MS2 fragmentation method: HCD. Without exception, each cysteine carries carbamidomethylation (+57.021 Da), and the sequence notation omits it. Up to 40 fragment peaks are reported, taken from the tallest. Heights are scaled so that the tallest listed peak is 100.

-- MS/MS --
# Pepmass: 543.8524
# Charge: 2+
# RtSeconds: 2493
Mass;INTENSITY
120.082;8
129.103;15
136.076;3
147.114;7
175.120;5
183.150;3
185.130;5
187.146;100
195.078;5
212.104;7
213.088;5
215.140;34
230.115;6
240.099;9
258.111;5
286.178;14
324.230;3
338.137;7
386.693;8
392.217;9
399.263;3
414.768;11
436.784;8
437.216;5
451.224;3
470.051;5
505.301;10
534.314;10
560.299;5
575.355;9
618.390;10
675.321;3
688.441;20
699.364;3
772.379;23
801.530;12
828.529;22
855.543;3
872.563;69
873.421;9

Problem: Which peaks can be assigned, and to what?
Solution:
  129.103 y1-H2O
  147.114 y1
  185.130 int(IA)
  187.146 a2
  215.140 b2
  286.178 b3
  399.263 b4
  436.784 y8^2
  575.355 y5
  688.441 y6
  801.530 y7
  855.543 y8-NH3
  872.563 y8

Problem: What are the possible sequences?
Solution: TIAILNSVKK
Estimated probability: 0.99